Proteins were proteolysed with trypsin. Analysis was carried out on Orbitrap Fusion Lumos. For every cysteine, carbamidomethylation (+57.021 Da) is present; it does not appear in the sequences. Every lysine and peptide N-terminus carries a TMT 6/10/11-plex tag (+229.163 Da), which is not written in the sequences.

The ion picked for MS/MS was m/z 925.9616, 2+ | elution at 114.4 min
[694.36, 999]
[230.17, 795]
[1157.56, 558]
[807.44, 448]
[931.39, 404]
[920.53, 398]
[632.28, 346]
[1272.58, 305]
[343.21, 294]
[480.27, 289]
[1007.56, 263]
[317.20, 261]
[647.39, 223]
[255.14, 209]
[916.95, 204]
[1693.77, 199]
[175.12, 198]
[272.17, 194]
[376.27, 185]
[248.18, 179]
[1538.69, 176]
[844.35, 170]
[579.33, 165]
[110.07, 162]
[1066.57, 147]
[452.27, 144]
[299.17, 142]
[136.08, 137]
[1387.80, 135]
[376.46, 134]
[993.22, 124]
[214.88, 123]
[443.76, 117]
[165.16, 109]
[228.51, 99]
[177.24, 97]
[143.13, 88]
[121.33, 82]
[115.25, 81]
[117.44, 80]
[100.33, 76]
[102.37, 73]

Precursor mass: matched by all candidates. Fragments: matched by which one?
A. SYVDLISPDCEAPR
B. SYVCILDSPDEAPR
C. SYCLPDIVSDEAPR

The answer is A, SYVDLISPDCEAPR.

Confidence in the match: 0.99
Fragment ions:
136.08 immonium Y
175.12 y1
230.17 cleaved tag
255.14 y2-NH3
272.17 y2
317.20 b1
343.21 y3
452.27 a2
480.27 b2
579.33 b3
632.28 y5
694.36 b4
807.44 b5
844.35 y7
916.95 precursor-H2O++
920.53 b6
931.39 y8
1007.56 b7
1157.56 y10
1272.58 y11